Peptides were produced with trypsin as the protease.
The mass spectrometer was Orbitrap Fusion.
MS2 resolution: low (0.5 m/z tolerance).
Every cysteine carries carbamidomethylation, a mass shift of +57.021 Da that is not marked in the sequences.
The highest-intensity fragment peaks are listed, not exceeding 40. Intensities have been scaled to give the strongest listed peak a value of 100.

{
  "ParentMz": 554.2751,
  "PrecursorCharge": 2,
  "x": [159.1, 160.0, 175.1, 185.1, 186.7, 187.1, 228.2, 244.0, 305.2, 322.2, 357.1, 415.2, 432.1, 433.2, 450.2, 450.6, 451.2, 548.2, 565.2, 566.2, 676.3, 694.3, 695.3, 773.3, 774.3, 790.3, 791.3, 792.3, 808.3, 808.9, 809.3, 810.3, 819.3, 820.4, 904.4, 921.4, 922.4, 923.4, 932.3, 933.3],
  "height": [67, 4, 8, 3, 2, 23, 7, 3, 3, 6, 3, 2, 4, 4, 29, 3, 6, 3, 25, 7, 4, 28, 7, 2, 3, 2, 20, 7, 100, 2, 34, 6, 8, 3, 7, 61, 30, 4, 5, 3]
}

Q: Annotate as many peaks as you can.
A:
175.1  y1 +R
322.2  y2 +F
450.2  y3 +Q
565.2  y4 +D
694.3  y5 +E
808.3  y6 +N
921.4  y7 +I
187.1  b2 +SV
305.2  y2-NH3
432.1  y3-H2O
433.2  y3-NH3
548.2  y4-NH3
676.3  y5-H2O
790.3  y6-H2O
791.3  y6-NH3
904.4  y7-NH3
159.1  a2
566.2  y4 iso1
695.3  y5 iso1
792.3  y6-NH3 iso1
922.4  y7 iso1

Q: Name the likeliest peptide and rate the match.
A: SVINEDQFR
Assignment confidence: very strong, 99%
Could also be: nothing close

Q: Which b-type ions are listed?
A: b2.

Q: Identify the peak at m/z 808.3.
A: Ion: y6. m/z: 808.3. Corresponds to the last 6 residues (NEDQFR), charge 1+.

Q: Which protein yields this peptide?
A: Hemolysin-type calcium-binding region (Tery_0419, Q119E3), residues 315 to 323.